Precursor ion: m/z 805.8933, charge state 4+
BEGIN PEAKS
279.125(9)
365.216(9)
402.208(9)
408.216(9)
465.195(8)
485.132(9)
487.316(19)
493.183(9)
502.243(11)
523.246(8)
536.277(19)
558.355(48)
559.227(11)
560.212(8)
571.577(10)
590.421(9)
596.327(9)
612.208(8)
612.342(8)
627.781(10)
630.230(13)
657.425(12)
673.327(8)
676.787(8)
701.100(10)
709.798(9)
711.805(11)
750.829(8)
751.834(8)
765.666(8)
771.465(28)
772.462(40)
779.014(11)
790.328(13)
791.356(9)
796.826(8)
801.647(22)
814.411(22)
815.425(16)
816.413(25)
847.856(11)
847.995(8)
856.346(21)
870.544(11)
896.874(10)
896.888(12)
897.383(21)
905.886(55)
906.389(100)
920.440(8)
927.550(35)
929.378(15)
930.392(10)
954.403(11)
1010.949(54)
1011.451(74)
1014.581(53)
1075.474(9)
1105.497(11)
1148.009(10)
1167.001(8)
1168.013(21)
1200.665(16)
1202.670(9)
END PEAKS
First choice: STSC[+57.0215]HGWIIGEHGDSSVPLWSGVNVAGVALK
Conf.: fairly high, 90%
Other possibilities: none in contention
Calculated monoisotopic mass: 3219.5771 Da; Precursor mass error: -10.2 ppm; Explained intensity: 58%; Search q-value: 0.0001; Measured neutral mass: 3219.544 Da; Peptide ends: one end was not made by the enzyme; Residues the ladder does not order: S1-G6, W7-I8, I9-G13, D14-S16, G27-K31
Peak identities: 906.389 b17^2 13C; 1011.451 b19^2 13C; 905.886 b17^2; 1010.949 b19^2; 1014.581 y11; 558.355 y6; 927.550 y10; 771.465 y8; 801.647 p-NH3^4; 897.383 b17-H2O^2 13C; 856.346 b16^2; 487.316 y5; 1200.665 y12; 929.378 b8; 630.230 b6; 657.425 y7; 896.888 b17-H2O^2; 954.403 b18^2; 711.805 b13^2; 870.544 y9; 1167.001 b22-H2O^2; 612.208 b6-H2O; 465.195 b8^2

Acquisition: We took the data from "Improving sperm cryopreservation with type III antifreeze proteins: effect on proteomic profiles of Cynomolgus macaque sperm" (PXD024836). The study asks how antifreeze protein III (AFP III) protects cynomolgus macaque sperm during cryopreservation. Sperm proteomes of three groups were compared: fresh sperm, sperm frozen-thawed without AFP III, and sperm frozen-thawed with 0.1 µg/ml AFP III. Sample details: organism: Macaca fascicularis; material: sperm. Digestion was done with trypsin. MS instrument: timsTOF Pro.